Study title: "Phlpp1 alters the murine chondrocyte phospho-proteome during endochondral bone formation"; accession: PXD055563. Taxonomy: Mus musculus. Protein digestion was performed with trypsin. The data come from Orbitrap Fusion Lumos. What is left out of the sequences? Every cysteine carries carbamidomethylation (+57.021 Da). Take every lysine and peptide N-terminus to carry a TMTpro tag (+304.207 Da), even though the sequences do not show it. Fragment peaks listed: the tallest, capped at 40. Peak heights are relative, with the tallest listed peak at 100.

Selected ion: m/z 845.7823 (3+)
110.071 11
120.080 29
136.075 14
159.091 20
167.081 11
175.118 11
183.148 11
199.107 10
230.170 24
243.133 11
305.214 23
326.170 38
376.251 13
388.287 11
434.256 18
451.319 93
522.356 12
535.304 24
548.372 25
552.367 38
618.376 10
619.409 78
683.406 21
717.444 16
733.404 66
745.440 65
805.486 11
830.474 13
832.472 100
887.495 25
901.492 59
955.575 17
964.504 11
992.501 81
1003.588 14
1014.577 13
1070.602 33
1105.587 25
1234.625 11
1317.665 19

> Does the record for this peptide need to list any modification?
None to report.

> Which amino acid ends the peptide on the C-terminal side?
Lysine, i.e. K.

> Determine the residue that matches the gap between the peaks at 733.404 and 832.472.
Measured gap 99.068 versus residue mass 99.068: a match to valine (V).

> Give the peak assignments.
imm. F (120.080) | internal LE (243.133) | whole tag (305.214) | b1 (376.251) | y1 (451.319) | y2 (552.367) | b3 (618.376) | y3 (683.406) | b4 (733.404) | y4 (830.474) | b5 (832.472) | y5 (887.495) | a6 (964.504) | b6 (992.501) | b7 (1105.587) | b8 (1234.625) | b9-H2O (1317.665)

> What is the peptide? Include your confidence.
ALEDVCIETIEAGFMTK
Estimated confidence: secure
Other contenders: -
Likely interfering peptide: ETPLPIDPSMFPTWPAK [z=3] - y2 (522.356) | b2 (535.304) | y3 (619.409) | b4 (745.440) | y4 (805.486) | b6 (955.575) | y6 (1003.588) | b7 (1070.602)